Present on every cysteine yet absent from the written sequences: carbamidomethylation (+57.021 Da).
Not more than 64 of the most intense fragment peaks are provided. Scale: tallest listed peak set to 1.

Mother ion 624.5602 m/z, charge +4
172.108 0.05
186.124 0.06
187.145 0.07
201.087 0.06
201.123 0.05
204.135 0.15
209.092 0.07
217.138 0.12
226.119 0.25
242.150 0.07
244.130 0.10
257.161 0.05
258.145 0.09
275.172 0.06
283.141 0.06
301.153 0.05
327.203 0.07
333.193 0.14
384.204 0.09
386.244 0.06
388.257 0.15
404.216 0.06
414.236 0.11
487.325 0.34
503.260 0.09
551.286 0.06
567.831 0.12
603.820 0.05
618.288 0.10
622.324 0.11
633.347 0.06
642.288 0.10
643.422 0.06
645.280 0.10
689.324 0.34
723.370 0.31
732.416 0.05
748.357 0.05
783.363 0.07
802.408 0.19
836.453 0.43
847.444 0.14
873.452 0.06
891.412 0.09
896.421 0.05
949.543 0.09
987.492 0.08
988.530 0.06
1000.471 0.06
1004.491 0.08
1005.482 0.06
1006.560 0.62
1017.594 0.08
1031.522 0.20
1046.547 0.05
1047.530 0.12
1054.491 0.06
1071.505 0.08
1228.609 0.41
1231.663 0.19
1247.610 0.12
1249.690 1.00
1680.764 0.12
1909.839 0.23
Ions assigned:
487.325,y4
1909.839,b17
388.257,y3
1680.764,b14
642.288,b5
258.145,y2-NH3
384.204,b3
1054.491,b19++
275.172,y2
257.161,y2-H2O
Top hit: VFHEEPQVLHYDADDGGVVLQK
P(correct): 0.90
Mods: none
Calculated mass: 2494.2129 Da
Error: -0.5 ppm
Matched intensity: 15%
Protein: Methionine aminopeptidase (map, A0A7H8U8Z3)
Protein positions: 176-197
Species: Enterobacter cloacae
Observed mass: 2494.212 Da
Order not fixed by the main ion series: V1-H3, P6-D14, D15-G17, Q21-K22

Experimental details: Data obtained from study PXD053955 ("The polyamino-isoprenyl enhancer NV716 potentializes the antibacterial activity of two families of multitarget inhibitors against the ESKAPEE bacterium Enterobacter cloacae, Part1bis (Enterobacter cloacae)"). This one is from Enterobacter cloacae. Sample details: strain: ATCC 23355; material: cell lysate; extract: streptavidin enrichment of click-labelled proteins. The digesting enzyme was trypsin. Tandem mass spectra were obtained on Q Exactive Plus. Fragments with a clear isotope pattern were recalculated as singly charged ions.